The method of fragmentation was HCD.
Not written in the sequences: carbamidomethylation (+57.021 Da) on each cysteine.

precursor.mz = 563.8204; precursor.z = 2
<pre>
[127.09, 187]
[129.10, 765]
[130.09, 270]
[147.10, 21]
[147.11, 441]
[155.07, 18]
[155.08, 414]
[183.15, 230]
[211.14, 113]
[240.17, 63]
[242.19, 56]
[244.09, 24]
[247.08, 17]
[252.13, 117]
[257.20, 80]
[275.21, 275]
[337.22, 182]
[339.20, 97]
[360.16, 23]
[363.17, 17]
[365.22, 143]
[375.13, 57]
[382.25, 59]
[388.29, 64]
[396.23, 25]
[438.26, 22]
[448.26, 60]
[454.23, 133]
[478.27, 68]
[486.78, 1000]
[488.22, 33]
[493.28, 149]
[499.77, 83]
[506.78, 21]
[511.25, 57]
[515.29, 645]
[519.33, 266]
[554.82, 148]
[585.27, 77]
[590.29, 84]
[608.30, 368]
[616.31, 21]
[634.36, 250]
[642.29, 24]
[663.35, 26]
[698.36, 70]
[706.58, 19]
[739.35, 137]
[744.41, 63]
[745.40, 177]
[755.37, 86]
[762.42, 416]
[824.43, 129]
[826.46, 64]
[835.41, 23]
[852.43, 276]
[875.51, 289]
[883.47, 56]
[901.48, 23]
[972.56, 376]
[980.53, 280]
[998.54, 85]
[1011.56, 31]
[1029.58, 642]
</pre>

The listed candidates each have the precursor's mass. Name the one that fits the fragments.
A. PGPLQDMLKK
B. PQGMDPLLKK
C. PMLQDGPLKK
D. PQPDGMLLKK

Candidate A.

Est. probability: 0.99
Ions assigned:
ion	m/z
y1 +K	147.11
y2 +K	275.21
y3 +L	388.29
y4 +M	519.33
y5 +D	634.36
y6 +Q	762.42
y7 +L	875.51
y7++	438.26
y8 +P	972.56
y8++	486.78
y9 +G	1029.58
y9++	515.29
b2 +PG	155.08
b3 +P	252.13
b4 +L	365.22
b5 +Q	493.28
b6 +D	608.30
b7 +M	739.35
b8 +L	852.43
b9 +K	980.53
y1-H2O	129.10
y1-NH3	130.09
y2-H2O	257.20
y6-H2O	744.41
y6-NH3	745.40
y8-NH3++	478.27
y9-NH3++	506.78
b6-H2O	590.29
b8-NH3	835.41
a2	127.09
a4	337.22
a8	824.43
precursor-H2O++	554.82
int(PL-CO)	183.15
int(PL)	211.14
int(LK)	242.19
int(QD)	244.09
int(DM)	247.08
int(PLQ)	339.20
int(DML)	360.16
int(QDM)	375.13
int(GPLQ)	396.23
int(PLQD)	454.23
int(LQDM)	488.22
int(PLQDM)	585.27
int(PLQDML)	698.36